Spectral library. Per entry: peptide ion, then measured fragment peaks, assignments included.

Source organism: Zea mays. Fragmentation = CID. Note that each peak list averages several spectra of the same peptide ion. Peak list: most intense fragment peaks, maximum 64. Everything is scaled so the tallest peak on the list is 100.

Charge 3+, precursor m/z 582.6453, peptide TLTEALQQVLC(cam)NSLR
375.227 [8] y3
445.218 [8] b4
488.261 [4] a5
489.272 [16] y4
498.247 [16] b5-H2O
516.262 [19] b5
517.256 [4] b5 13C
611.330 [18] b6-H2O
629.338 [24] b6
632.286 [6]
649.298 [77] y5
671.330 [7]
740.394 [9]
757.397 [11] b7
762.383 [100] y6
770.387 [7]
861.450 [31] y7
866.448 [4]
867.446 [8] b8-H2O
885.455 [9] b8
972.481 [6] y8-NH3
984.525 [8] b9
989.510 [18] y8
1100.535 [11] y9-NH3
Probability: 99%

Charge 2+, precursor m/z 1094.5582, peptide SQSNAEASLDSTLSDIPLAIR
359.241 [8] y3
393.173 [12]
569.367 [100] y5
617.244 [22] b6
653.232 [11]
664.338 [9]
670.268 [9] b7-H2O
681.346 [7]
688.274 [30] b7
699.328 [6]
703.265 [7]
749.315 [6]
775.327 [15] b8
797.482 [18] y7
870.381 [16] b9-H2O
884.510 [35] y8
900.411 [6]
992.948 [11]
997.601 [7] y9
1003.422 [11] b10
1013.499 [7]
1086.002 [13] prec-NH3++
1086.530 [34]
1090.442 [7] b11
1572.839 [5]
Probability: 99%

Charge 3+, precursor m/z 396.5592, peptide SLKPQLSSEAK
218.143 [16] y2
226.113 [10] PQ internal
286.098 [15] SSE-H2O internal
304.107 [11] SSE internal
326.208 [9]
329.175 [20] y3-H2O
347.184 [7] y3
354.210 [12] KPQ internal
391.187 [4]
400.174 [5]
404.263 [7]
408.259 [4] b4-H2O
416.207 [5] y4-H2O
417.190 [8] y4-NH3
421.710 [11] y8-NH3++
422.204 [4]
426.222 [6] PQLS internal
426.262 [11] b4
430.222 [16] y8++
434.217 [31] y4
435.226 [11] y4 13C
439.292 [12]
440.244 [19]
443.296 [8]
450.259 [6]
462.281 [2]
494.279 [11] y9++
495.249 [4]
513.219 [3]
518.219 [3]
519.281 [11]
521.249 [100] y5
527.231 [3]
536.306 [7] b5-H2O
537.293 [7] b5-NH3
539.317 [3]
554.320 [37] b5
616.323 [4] y6-H2O
617.312 [7] y6-NH3
624.286 [8]
626.271 [7]
634.333 [75] y6
641.326 [3]
642.302 [7] PQLSSE internal
667.404 [9] b6
668.397 [5] b6 13C
714.351 [3]
736.425 [6] b7-H2O
744.373 [4] y7-H2O
745.364 [28] y7-NH3
762.387 [24] y7
770.390 [5]
771.394 [10]
795.428 [4]
807.401 [3]
824.409 [14]
842.412 [7] y8-NH3
859.441 [68] y8
Probability: 99%